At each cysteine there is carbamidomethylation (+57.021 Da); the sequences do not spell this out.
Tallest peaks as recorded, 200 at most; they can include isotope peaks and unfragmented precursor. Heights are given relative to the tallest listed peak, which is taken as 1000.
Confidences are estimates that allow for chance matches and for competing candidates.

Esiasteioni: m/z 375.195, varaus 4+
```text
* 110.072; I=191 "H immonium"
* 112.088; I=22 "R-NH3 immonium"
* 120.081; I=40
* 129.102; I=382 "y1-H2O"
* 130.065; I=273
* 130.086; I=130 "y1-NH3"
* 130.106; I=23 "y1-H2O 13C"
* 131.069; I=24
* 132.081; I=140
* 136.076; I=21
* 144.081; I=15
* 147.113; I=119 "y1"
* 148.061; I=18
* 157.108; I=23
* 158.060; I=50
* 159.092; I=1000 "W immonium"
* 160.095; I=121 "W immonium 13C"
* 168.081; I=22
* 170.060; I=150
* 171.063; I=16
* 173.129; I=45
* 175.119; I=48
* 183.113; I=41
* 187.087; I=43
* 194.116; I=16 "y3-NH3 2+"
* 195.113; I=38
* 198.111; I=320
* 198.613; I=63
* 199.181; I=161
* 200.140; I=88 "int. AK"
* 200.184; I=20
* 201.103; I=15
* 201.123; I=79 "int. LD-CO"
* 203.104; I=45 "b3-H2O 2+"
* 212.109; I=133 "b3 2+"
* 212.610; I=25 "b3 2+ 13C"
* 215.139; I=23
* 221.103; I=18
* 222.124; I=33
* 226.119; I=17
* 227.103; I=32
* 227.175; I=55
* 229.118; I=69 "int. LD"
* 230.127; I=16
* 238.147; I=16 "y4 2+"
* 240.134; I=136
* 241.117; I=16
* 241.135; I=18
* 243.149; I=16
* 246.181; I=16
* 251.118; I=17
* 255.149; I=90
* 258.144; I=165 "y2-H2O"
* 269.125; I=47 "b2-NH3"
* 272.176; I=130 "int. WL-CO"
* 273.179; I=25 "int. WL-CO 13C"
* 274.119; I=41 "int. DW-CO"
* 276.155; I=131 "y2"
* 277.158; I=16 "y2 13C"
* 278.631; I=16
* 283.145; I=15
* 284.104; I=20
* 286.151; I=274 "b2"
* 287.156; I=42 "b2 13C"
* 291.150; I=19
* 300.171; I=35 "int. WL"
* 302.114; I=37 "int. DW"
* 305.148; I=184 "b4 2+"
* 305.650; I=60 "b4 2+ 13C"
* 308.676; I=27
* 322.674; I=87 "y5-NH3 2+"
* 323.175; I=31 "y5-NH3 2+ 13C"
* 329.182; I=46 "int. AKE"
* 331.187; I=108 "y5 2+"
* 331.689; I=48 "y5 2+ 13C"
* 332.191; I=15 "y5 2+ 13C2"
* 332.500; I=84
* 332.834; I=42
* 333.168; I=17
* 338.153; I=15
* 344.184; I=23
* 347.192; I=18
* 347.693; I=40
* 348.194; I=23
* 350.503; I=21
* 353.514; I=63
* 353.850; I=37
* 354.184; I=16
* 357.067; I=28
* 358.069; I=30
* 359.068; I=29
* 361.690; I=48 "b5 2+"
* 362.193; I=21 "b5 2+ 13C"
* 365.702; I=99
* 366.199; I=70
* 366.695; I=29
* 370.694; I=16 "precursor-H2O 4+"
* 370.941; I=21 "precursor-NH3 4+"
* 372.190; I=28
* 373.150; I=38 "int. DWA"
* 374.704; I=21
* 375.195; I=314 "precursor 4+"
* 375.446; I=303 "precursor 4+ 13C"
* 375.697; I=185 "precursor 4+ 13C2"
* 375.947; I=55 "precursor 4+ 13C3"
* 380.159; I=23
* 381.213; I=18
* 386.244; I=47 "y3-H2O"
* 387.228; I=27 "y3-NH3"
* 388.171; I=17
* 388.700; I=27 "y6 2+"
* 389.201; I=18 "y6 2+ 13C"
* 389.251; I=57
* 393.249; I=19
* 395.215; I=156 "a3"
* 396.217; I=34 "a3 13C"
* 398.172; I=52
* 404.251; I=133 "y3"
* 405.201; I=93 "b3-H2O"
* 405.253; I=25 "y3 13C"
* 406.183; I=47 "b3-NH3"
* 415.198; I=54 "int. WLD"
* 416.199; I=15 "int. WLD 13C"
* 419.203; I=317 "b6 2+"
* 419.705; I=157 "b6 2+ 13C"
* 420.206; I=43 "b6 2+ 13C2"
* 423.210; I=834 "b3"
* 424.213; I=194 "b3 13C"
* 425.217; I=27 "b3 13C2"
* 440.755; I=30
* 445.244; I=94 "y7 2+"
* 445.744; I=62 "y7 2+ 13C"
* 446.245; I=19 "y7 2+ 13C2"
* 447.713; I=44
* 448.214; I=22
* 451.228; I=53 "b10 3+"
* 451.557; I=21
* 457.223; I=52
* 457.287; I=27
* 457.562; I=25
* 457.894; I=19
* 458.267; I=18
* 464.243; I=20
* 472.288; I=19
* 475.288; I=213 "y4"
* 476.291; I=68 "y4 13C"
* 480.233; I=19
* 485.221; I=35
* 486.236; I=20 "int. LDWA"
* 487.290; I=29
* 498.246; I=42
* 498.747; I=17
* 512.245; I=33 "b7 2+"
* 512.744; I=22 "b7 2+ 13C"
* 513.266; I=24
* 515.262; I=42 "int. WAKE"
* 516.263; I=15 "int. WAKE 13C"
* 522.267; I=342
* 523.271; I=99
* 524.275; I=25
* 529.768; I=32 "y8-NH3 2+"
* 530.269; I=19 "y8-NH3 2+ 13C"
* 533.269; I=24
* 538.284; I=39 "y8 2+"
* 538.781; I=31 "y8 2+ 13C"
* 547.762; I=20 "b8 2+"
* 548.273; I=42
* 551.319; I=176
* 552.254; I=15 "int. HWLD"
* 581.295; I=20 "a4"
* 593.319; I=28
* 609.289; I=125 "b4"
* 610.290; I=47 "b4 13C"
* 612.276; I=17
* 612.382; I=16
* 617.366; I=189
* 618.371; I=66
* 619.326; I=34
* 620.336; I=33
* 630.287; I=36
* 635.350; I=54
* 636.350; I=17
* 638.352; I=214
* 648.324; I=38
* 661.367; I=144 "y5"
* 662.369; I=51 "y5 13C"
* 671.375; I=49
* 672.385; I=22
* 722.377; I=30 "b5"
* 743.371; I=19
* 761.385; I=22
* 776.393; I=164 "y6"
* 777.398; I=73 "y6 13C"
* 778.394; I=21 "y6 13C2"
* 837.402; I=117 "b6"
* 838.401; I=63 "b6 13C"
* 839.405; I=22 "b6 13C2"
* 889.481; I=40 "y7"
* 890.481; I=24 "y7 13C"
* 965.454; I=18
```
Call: REHWLDWAKEK
ID confidence: near certain, 99%
Alternatives: -
Explained intensity: 64% | Bond coverage: 9 of 10 | Protein: Solute carrier family 15 member 1 (SLC15A1, P46059) | Residues: 258-268

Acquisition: The sample material stems from Homo sapiens. The peptides come from proteins digested with trypsin. Fragmentation mode: HCD.